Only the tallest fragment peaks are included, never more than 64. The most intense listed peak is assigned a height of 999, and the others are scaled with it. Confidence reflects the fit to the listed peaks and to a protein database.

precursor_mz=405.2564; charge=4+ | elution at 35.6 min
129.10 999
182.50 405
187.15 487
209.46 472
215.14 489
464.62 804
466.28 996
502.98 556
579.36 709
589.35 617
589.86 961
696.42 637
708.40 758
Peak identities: y3 +YKR (466.28), y4 +L (579.36), y5 +E (708.40), y9++ (589.35), y11++ +TL (696.42), y11+++ (464.62), internal LT-CO (187.15), internal LT (215.14)
Plausible peptides:
* ILTLKEVIELYKR [0.90]
PTMs: none | Precursor mass error: +6.1 ppm | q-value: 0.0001 | Precursor neutral mass: 1616.996 Da

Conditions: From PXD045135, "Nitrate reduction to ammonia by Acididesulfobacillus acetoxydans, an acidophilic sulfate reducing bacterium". Sampled organism(s): Acididesulfobacillus acetoxydans. enzyme=trypsin. Measured on Orbitrap Exploris 480 (HCD).